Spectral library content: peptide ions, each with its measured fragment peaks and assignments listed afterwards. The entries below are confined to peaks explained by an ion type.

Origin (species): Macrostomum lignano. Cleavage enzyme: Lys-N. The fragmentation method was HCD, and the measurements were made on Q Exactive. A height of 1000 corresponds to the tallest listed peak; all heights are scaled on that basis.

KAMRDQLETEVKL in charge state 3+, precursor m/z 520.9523
101.0717,209 immonium Q;102.0556,821 immonium E;132.1022,329 y1;183.1131,209 b2-NH3;243.1708,256 y2-NH3;
260.1973,1000 y2;478.2386,259 b8-NH3^2;486.7511,291 b8^2;528.2697,300 b9-H2O^2;537.2758,318 b9^2;
592.7921,217 b10-H2O^2;593.2849,297 b10-NH3^2;601.7961,410 b10^2;716.8765,364 y12^2;1202.5848,289 b10
Probability: 0.99